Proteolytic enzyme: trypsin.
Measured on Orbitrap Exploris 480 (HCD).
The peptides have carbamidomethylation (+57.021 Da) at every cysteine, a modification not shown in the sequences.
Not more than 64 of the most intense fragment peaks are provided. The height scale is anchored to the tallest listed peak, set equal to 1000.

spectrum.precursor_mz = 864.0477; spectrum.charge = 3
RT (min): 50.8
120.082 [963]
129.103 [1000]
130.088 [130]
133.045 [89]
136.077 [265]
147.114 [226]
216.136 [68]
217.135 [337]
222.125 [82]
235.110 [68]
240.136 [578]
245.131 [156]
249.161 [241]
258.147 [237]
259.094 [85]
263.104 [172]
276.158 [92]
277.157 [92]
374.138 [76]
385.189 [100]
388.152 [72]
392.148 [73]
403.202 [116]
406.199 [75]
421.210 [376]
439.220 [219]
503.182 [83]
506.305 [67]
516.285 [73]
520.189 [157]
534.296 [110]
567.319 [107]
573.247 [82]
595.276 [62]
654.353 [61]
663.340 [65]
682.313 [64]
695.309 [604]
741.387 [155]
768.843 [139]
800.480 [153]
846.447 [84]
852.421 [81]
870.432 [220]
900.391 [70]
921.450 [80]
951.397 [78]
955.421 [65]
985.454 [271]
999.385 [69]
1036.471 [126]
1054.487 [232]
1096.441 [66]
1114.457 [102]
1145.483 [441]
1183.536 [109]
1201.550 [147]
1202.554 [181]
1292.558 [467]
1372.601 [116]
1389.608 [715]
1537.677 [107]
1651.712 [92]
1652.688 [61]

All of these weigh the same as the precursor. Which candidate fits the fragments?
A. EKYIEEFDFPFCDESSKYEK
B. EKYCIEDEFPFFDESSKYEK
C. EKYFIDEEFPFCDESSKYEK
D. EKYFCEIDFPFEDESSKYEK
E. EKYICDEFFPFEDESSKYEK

Option A, EKYIEEFDFPFCDESSKYEK. Series b and y, matched ions: 21 for A, 10 for B, 18 for C, 10 for D and 11 for E.

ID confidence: 99%
Peak labels:
147.114 y(1)
276.158 y(2)
439.220 y(3)
567.319 y(4)
654.353 y(5)
741.387 y(6)
870.432 y(7)
985.454 y(8)
1145.483 y(9)
573.247 y(9)²⁺
1292.558 y(10)
1389.608 y(11)
695.309 y(11)²⁺
768.843 y(12)²⁺
1651.712 y(13)
258.147 b(2)
421.210 b(3)
534.296 b(4)
663.340 b(5)
1054.487 b(8)
1201.550 b(9)
129.103 y(1)-H2O
130.088 y(1)-NH3
852.421 y(7)-H2O
240.136 b(2)-H2O
403.202 b(3)-H2O
516.285 b(4)-H2O
921.450 b(7)-H2O
1036.471 b(8)-H2O
1183.536 b(9)-H2O
506.305 a(4)
216.136 int. SK
217.135 int. FP-CO
235.110 int. FD-CO
245.131 int. FP
249.161 int. YI-CO
259.094 int. EE
263.104 int. FD
277.157 int. YI
374.138 int. EFD-H2O
392.148 int. EFD
406.199 int. YIE
520.189 int. PFCD
120.082 F immonium
133.045 C(cam) immonium
136.077 Y immonium
1202.554 b(9)+i